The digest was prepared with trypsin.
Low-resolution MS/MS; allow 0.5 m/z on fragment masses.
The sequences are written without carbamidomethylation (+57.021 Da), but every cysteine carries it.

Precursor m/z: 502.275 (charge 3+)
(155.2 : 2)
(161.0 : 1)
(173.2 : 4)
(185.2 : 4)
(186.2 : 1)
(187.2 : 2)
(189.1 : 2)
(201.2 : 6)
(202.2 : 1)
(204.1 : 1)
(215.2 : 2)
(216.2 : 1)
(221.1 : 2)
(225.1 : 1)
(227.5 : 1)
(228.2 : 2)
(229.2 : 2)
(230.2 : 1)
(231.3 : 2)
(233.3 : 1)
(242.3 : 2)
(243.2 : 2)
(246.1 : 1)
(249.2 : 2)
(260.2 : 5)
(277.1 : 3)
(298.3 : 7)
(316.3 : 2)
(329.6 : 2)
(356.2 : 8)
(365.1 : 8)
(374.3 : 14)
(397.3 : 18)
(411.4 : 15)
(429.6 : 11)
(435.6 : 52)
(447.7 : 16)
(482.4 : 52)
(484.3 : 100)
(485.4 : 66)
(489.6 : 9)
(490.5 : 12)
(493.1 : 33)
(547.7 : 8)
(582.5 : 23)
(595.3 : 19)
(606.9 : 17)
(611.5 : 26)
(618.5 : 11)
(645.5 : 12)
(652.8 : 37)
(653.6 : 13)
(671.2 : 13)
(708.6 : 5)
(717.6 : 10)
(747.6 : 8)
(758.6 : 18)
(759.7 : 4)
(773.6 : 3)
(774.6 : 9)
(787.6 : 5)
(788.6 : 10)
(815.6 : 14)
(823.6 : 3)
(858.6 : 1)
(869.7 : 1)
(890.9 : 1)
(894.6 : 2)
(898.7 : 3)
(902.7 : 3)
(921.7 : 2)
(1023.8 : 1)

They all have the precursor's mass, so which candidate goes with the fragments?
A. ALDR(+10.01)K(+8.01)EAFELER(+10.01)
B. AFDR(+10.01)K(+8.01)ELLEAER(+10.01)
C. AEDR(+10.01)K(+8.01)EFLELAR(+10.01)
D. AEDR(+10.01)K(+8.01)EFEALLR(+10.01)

AEDR(+10.01)K(+8.01)EFEALLR(+10.01), listed as D.

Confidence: high
Labelled peaks: y4+ at 482.4 | y10++ at 652.8 | y5+ at 611.5 | y9++ or b10-H2O++ at 595.3 | y6+ at 758.6 | b7++ at 447.7 | y3+ at 411.4 | b6++ at 374.3 | b5+ at 618.5 | y11++ at 717.6 | b6+ at 747.6 | b2+ at 201.2 | y11-H2O++ at 708.6 | y1+ at 185.2 | y6+ isotope at 759.7 | a2+ at 173.2 | b7+ at 894.6